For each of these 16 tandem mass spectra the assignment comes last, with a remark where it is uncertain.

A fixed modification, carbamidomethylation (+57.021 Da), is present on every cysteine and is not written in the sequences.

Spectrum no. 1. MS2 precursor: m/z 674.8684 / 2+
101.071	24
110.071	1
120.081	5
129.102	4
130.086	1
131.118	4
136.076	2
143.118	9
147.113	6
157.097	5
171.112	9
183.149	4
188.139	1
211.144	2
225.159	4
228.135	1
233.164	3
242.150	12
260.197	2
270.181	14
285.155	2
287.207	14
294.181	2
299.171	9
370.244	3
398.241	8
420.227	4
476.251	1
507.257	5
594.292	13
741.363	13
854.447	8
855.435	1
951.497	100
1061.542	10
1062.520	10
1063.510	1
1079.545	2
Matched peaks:
- 101.071: imm Q
- 120.081: imm F
- 129.102: a2
- 130.086: y1-NH3
- 143.118: int GI-CO
- 147.113: y1
- 157.097: b2
- 171.112: int GI
- 183.149: int PL-CO
- 211.144: int PL
- 242.150: int IQ
- 260.197: y2
- 270.181: b3
- 299.171: int GIQ
- 370.244: a4
- 398.241: b4
- 420.227: y3
- 476.251: y8 2+
- 507.257: y4
- 594.292: y5
- 741.363: y6
- 854.447: y7
- 951.497: y8
- 1061.542: y9-H2O
- 1062.520: y9-NH3
- 1079.545: y9
Best candidate: VGIQPLFSSCLK
Probability correct: 0.99
Monoisotopic mass: 1347.7221 Da

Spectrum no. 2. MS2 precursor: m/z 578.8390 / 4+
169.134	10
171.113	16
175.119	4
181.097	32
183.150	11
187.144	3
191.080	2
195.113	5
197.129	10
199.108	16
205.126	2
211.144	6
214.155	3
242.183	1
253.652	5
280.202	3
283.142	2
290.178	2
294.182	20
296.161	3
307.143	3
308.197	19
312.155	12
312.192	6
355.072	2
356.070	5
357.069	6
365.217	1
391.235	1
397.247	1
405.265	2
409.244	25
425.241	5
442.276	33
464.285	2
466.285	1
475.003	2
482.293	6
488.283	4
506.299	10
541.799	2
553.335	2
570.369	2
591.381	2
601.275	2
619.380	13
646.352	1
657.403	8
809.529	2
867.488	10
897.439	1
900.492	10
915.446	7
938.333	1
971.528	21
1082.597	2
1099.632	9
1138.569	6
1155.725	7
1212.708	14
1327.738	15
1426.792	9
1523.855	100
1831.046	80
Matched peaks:
- 169.134: int PV-CO
- 171.113: b2
- 175.119: y1
- 181.097: int PT-H2O
- 183.150: int LP-CO
- 195.113: int PP
- 197.129: int PV
- 199.108: int PT
- 211.144: int LP
- 294.182: int PTL-H2O
- 308.197: int LPP
- 312.155: int PVD
- 312.192: int PTL
- 409.244: int PTLP
- 425.241: int IPVD
- 442.276: y4
- 464.285: b5-H2O
- 482.293: b5
- 506.299: int PTLPP
- 541.799: y10-NH3 2+
- 553.335: int PVDLK
- 570.369: y5
- 619.380: int PTLPPI
- 657.403: y6
- 867.488: y16 2+
- 900.492: y8
- 971.528: y9
- 1082.597: y10-NH3
- 1099.632: y10
- 1212.708: y11
- 1327.738: y12
- 1426.792: y13
- 1523.855: y14
- 1831.046: y17
Best candidate: VAPTLPPIPVDLKANESKPGLR
Probability correct: 0.99
Monoisotopic mass: 2311.3264 Da

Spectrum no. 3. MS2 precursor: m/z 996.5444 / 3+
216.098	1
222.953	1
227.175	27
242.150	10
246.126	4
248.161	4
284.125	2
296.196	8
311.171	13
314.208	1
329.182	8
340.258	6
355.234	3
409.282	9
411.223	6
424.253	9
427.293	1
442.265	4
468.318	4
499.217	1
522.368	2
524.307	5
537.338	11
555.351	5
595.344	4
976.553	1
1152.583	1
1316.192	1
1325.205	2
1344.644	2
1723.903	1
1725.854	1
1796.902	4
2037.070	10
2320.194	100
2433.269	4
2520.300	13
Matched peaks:
- 216.098: int QS
- 227.175: b2
- 242.150: int LQ
- 248.161: y2
- 284.125: int PAD
- 311.171: int LQS-H2O
- 329.182: int LQS
- 340.258: b3
- 355.234: int ILQ
- 411.223: y3
- 442.265: int ILQS
- 468.318: b4
- 499.217: int PADSQ
- 524.307: y4
- 537.338: b5-H2O
- 555.351: b5
- 595.344: y5
- 976.553: y9
- 2037.070: y18
- 2320.194: y21
- 2433.269: y22
- 2520.300: y23
Best candidate: IILQSIPADSQVTNVRFEGPNIALYTK
Probability correct: 0.90
Monoisotopic mass: 2986.6128 Da

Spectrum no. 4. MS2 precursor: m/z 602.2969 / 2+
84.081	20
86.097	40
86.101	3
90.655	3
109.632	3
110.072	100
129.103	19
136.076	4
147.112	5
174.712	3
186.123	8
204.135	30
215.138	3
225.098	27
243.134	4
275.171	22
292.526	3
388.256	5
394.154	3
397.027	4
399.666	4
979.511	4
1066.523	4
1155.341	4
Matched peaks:
- 84.081: imm K-NH3
- 86.097: imm L/I
- 110.072: imm H
- 129.103: y1-H2O
- 147.112: y1
- 186.123: y2-H2O
- 204.135: y2
- 215.138: int IT
- 225.098: b2
- 275.171: y3
- 388.256: y4
- 399.666: b7-H2O 2+
- 1066.523: y10
Best candidate: HSMMDITLAGK
Probability correct: 0.99
Monoisotopic mass: 1202.5788 Da

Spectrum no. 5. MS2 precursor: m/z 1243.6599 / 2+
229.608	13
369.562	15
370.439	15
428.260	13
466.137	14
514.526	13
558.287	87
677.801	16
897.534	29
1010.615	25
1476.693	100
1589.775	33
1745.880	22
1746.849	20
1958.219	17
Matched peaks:
- 558.287: y5
- 897.534: b9
- 1010.615: b10
- 1476.693: y14
- 1589.775: y15
- 1745.880: y17
Best candidate: KAVTDLLGVLGEFAGVQETPENAK
Probability correct: 0.60

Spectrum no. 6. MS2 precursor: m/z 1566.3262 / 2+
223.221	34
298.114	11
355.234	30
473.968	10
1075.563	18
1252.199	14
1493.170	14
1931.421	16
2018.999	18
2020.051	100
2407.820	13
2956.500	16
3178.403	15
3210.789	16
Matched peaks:
- 355.234: b3
- 2018.999: y21
Best candidate: IIQIFQEAGLPDGALNMVFGSGGTVGAEIVK
Probability correct: 0.60

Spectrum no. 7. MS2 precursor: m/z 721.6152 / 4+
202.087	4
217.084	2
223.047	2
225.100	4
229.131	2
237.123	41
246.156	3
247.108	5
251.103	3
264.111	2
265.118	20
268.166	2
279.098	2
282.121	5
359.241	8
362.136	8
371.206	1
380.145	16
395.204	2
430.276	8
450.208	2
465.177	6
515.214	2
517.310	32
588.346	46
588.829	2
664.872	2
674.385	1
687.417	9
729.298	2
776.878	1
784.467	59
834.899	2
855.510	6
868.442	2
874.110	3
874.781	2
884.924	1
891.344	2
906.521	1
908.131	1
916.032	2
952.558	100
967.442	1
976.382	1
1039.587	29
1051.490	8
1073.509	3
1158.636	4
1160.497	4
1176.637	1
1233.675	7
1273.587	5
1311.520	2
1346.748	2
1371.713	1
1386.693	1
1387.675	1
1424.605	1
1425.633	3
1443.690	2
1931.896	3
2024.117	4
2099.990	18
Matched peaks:
- 217.084: int TD
- 225.100: int HS
- 229.131: y2-NH3
- 237.123: a2
- 246.156: y2
- 247.108: b2-H2O
- 251.103: int DY-CO
- 264.111: int GHS-H2O
- 265.118: b2
- 268.166: int APV
- 279.098: int DY
- 282.121: int GHS
- 359.241: y3
- 362.136: b3-H2O
- 371.206: int WAL
- 380.145: b3
- 395.204: int LGHS
- 430.276: y4
- 465.177: int DYW
- 517.310: y5
- 588.346: y6
- 588.829: y12 2+
- 664.872: y14-H2O 2+
- 687.417: y7
- 729.298: b5
- 784.467: y8
- 855.510: y9
- 906.521: y18-H2O 2+
- 952.558: y10
- 1039.587: y11
- 1158.636: y12-H2O
- 1176.637: y12
- 1233.675: y13
- 1311.520: b10
- 1346.748: y14
- 1424.605: b11
- 1931.896: b16
- 2024.117: y20
- 2099.990: b18
Best candidate: YTDYWMGHWALILGHSPAPVASALAR
Probability correct: 0.99
Monoisotopic mass: 2882.4326 Da

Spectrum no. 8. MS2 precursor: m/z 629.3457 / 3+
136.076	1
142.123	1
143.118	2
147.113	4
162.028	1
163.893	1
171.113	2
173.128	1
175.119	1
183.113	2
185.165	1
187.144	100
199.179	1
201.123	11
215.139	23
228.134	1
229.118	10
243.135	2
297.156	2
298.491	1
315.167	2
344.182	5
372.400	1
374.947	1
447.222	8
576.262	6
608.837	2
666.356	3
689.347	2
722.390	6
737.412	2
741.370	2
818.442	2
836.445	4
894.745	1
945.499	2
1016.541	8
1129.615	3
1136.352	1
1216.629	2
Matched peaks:
- 147.113: y1
- 173.128: int SI-CO
- 183.113: int SI-H2O
- 187.144: a2
- 201.123: int SI
- 215.139: b2
- 228.134: int LN
- 229.118: int EV
- 243.135: int IE
- 297.156: int LNS-H2O
- 315.167: int LNS
- 344.182: b3
- 447.222: y4
- 576.262: y5
- 608.837: y11 2+
- 689.347: y6
- 722.390: y13 2+
- 836.445: y15 2+
- 945.499: y8
- 1016.541: y9
- 1129.615: y10
- 1216.629: y11
Best candidate: TIEVLNSIAQKIEGNEK
Probability correct: 0.99
Monoisotopic mass: 1885.0157 Da

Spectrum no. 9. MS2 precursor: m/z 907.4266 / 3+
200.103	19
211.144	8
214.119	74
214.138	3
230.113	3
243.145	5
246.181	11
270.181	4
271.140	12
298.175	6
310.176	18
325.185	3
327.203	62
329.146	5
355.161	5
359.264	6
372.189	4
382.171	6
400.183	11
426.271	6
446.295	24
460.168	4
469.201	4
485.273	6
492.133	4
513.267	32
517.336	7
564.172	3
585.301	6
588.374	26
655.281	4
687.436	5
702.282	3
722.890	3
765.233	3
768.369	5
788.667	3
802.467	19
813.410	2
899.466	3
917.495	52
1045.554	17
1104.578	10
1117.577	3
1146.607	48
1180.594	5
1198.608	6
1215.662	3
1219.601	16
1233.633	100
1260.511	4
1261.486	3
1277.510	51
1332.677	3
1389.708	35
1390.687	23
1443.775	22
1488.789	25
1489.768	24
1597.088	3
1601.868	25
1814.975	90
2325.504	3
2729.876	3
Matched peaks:
- 200.103: b3
- 211.144: int PL
- 230.113: int TQ
- 243.145: a4
- 246.181: y2
- 271.140: b4
- 298.175: int PLS
- 325.185: int NPL
- 329.146: int AGAE
- 359.264: y3
- 372.189: a5
- 382.171: b5-H2O
- 400.183: b5
- 446.295: y4
- 460.168: int TQDD
- 485.273: a6
- 492.133: int CGCN
- 513.267: b6
- 517.336: y5
- 564.172: int WCGC
- 588.374: y6
- 687.436: y7
- 768.369: b8-H2O
- 802.467: y8
- 917.495: y9
- 1045.554: y10
- 1146.607: y11
- 1233.633: y12
- 1277.510: b12
- 1443.775: y14
Best candidate: AAGAELSWCGCNPLSTQDDVAASLVK
Probability correct: 0.99
Monoisotopic mass: 2719.2582 Da

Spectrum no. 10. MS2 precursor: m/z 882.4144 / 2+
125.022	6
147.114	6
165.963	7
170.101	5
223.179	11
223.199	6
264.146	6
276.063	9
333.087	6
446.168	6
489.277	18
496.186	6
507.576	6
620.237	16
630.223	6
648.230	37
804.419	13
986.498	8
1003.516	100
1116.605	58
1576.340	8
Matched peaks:
- 147.114: y1
- 276.063: int DC
- 333.087: int CDG
- 446.168: int CDGL
- 489.277: y4
- 620.237: a6
- 630.223: b6-H2O
- 648.230: b6
- 804.419: y7
- 986.498: y9-NH3
- 1003.516: y9
- 1116.605: y10
Best candidate: SDCDGLIAQSLDDRAK
Probability correct: 0.90
Monoisotopic mass: 1762.8156 Da

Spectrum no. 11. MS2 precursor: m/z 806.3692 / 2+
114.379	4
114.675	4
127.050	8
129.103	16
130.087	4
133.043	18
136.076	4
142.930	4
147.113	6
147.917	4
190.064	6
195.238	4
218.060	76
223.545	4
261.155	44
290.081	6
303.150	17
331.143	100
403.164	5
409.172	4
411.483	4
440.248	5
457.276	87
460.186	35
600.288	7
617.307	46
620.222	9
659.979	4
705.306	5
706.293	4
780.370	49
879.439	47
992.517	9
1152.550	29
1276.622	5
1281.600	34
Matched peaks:
- 129.103: y1-H2O
- 130.087: y1-NH3
- 133.043: a1
- 136.076: imm Y
- 147.113: y1
- 190.064: a2
- 218.060: b2
- 261.155: y2
- 290.081: int EC
- 303.150: a3
- 331.143: b3
- 403.164: int LEC
- 440.248: y4-NH3
- 457.276: y4
- 460.186: b4
- 617.307: y5
- 620.222: b5
- 780.370: y6
- 879.439: y7
- 992.517: y8
- 1152.550: y9
- 1281.600: y10
Best candidate: CGLECIVYCPVNK
Probability correct: 0.99
Monoisotopic mass: 1610.7255 Da

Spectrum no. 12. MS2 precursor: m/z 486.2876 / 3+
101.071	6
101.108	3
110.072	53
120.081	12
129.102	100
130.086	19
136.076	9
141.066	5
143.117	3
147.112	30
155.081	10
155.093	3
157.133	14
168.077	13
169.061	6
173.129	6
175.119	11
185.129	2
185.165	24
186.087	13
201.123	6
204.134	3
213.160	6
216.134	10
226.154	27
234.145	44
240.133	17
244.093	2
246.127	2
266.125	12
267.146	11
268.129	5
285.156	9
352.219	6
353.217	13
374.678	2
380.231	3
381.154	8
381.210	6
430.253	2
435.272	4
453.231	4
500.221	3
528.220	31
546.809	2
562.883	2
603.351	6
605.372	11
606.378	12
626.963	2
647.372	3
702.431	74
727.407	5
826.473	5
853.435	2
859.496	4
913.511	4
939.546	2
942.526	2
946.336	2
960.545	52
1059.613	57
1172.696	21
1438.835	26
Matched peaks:
- 101.071: a1
- 101.108: imm K
- 129.102: y1-H2O
- 130.086: y1-NH3
- 147.112: y1
- 168.077: b2-H2O
- 169.061: b2-NH3
- 186.087: b2
- 201.123: y4-NH3 2+
- 216.134: y2-H2O
- 234.145: y2
- 268.129: b3-NH3
- 285.156: b3
- 380.231: b4-H2O
- 381.210: b4-NH3
- 430.253: y8 2+
- 546.809: b11-H2O 2+
- 603.351: b12-H2O 2+
- 859.496: y8
- 942.526: y9-H2O
- 960.545: y9
- 1059.613: y10
- 1172.696: y11
Best candidate: QGVIVTGIRDAISK
Probability correct: 0.99
Monoisotopic mass: 1455.8409 Da

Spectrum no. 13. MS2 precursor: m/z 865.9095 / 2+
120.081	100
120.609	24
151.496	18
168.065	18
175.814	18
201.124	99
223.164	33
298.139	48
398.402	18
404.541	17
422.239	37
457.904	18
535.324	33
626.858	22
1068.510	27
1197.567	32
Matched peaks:
- 120.081: imm F
- 201.124: a2
- 298.139: b3-H2O
- 422.239: y4
- 535.324: y5
- 1068.510: y10
- 1197.567: y11
Best candidate: EVSFAEAMEMALFGAK
Probability correct: 0.90
Monoisotopic mass: 1729.8055 Da

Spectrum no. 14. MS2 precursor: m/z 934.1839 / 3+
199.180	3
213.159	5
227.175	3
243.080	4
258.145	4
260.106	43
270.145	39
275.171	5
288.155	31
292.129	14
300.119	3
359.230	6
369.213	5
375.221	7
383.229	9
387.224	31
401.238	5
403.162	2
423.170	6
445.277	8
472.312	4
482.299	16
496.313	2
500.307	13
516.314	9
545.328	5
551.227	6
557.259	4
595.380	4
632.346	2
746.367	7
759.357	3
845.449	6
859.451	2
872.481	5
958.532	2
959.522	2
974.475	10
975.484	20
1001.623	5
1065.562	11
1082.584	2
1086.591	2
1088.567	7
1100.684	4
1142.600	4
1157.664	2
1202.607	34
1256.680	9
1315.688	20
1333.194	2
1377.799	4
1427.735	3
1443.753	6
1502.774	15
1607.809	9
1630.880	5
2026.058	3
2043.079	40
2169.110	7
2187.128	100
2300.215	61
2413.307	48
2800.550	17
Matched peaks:
- 199.180: int LL-CO
- 213.159: int VL
- 227.175: int LL
- 258.145: y2-H2O
- 270.145: b3-H2O
- 288.155: b3
- 300.119: int PSD
- 359.230: a4
- 369.213: b4-H2O
- 375.221: y3
- 387.224: b4
- 472.312: a5
- 482.299: b5-H2O
- 500.307: b5
- 545.328: y5
- 595.380: b6-H2O
- 845.449: y7
- 872.481: y15 2+
- 958.532: y8
- 1065.562: y19 2+
- 1157.664: y10
- 1256.680: y23 2+
- 1502.774: y13
- 1630.880: y14
- 2026.058: y18-NH3
- 2043.079: y18
- 2169.110: y20-H2O
- 2187.128: y20
- 2300.215: y21
- 2413.307: y22
Best candidate: TSVVLLGSPSDIKSEEAKLNWGIVEK picked at isotope +1
Probability correct: 0.90
Monoisotopic mass: 2798.5066 Da

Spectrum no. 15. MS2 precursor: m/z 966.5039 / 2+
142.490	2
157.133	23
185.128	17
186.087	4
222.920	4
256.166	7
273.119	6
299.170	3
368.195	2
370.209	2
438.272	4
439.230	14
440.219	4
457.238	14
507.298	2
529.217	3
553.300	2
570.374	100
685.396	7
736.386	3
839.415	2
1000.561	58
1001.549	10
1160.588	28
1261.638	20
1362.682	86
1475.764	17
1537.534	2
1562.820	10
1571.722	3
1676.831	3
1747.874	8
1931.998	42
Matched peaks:
- 157.133: a2
- 185.128: b2
- 186.087: int AN
- 256.166: b3
- 273.119: int ANS
- 299.170: int IAN
- 370.209: b4
- 439.230: b5-H2O
- 440.219: b5-NH3
- 457.238: b5
- 553.300: b6-NH3
- 570.374: y5
- 685.396: y6
- 1000.561: y9
- 1160.588: y10
- 1261.638: y11
- 1362.682: y12
- 1475.764: y13
- 1562.820: y14
- 1676.831: y15
- 1747.874: y16
- 1931.998: precursor
Best candidate: AIANSITTCPAFDPARVK
Probability correct: 0.99
Monoisotopic mass: 1930.9935 Da

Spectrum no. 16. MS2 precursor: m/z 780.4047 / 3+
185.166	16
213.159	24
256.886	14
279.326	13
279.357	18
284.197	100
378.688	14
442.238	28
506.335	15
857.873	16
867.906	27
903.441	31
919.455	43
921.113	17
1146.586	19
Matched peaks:
- 185.166: a2
- 213.159: b2
- 284.197: b3
- 442.238: y4
- 867.906: y16 2+
- 903.441: y17 2+
- 919.455: y8
- 1146.586: y10
Best candidate: LVAIHAAESAETVQFSKDHTGK
Probability correct: 0.90
Monoisotopic mass: 2338.1917 Da

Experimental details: The sample under study is from Nitrososphaera viennensis EN76. The digesting enzyme was trypsin. Data were collected on Q Exactive Plus. Charge deconvolution was applied to those fragments whose charge was readable.